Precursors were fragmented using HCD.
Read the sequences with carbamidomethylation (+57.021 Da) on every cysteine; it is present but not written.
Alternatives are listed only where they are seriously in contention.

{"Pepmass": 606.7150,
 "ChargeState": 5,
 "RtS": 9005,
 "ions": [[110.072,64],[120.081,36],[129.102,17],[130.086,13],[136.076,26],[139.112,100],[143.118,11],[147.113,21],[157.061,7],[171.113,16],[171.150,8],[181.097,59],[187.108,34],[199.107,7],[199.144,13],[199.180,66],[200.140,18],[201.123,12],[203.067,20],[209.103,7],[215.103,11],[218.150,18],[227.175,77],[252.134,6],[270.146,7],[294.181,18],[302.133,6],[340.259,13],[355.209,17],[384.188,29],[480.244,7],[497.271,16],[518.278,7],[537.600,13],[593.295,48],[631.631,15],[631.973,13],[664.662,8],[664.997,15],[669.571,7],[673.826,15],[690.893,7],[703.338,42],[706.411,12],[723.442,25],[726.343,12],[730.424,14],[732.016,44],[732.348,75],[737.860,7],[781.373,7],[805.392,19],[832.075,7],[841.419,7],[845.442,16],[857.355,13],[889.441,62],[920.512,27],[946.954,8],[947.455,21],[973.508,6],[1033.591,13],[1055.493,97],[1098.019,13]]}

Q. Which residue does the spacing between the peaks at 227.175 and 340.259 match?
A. For a gap of 113.084, the match is leucine or isoleucine (L/I), with residue mass 113.084.

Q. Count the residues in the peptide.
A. 27 amino acid residues.

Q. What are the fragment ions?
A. y1 +K = 147.113, y2 +A = 218.150, y3 +H = 355.209, y6 +VLY = 730.424, y8 +QD = 973.508, y13(2+) = 805.392, y15(2+) +PA = 889.441, y15(3+) = 593.295, y16(2+) +D = 946.954, y17(3+) +V = 664.662, y19(3+) +SD = 732.016, b2 +LL = 227.175, b3 +L = 340.259, b7 = 723.442, y1-H2O = 129.102, y1-NH3 = 130.086, y2-H2O = 200.140, y2-NH3 = 201.123, b7-NH3 = 706.411, a2 = 199.180, internal PT-CO = 171.113, internal PT-H2O = 181.097, internal DV-CO = 187.108, internal PT = 199.107, internal SD = 203.067, internal AH = 209.103, internal DV = 215.103, internal PTA-H2O = 252.134, internal PTA = 270.146, internal SDV = 302.133, internal PTAN = 384.188, internal PTANI = 497.271, imm. H = 110.072, imm. Y = 136.076, y17(3+) isotope = 664.997, y19(3+) isotope = 732.348

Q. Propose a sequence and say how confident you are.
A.
1) LLLPTANISDVDPAHAQHYQDVLYHAK	99%